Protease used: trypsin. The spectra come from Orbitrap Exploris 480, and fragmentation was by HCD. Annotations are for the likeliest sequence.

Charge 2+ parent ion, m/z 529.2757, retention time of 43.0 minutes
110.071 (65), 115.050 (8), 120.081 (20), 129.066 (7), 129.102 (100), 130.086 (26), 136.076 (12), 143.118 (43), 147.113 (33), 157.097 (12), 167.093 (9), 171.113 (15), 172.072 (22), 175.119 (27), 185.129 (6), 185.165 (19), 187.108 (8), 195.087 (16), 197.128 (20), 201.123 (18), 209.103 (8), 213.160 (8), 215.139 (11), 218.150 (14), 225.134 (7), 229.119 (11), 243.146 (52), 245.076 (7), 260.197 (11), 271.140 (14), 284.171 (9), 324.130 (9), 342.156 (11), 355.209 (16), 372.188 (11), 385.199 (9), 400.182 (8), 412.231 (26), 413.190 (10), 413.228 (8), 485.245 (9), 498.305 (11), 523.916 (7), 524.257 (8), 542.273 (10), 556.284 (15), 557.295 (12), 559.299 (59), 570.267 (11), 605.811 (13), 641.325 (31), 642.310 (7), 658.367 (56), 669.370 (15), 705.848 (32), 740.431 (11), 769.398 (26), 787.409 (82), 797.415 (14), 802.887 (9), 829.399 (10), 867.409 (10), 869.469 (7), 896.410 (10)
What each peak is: 110.071: imm. H | 115.050: b2 | 120.081: imm. F | 129.102: y1-H2O | 130.086: y1-NH3 | 147.113: y1 | 157.097: internal GV | 167.093: internal GH-CO | 172.072: b3 | 195.087: internal GH | 201.123: y2-NH3 | 209.103: internal HA | 218.150: y2 | 229.119: internal VE | 243.146: a4 | 271.140: b4 | 342.156: internal FGH | 355.209: y3 | 372.188: a5 | 400.182: b5 | 412.231: y4 | 413.190: internal FGHA | 542.273: y5-NH3 | 559.299: y5 | 658.367: y6 | 769.398: y7-H2O | 787.409: y7
Top candidate: GGGVEVFGHAK (0.99)
Formula: C47H72N14O14; Precursor mass error: +1.5 ppm; Backbone bonds with an ion: 9 of 10; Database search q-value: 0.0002; Observed mass: 1056.537 Da; Cleavage: one end was not made by the enzyme; Residues the ladder does not order: none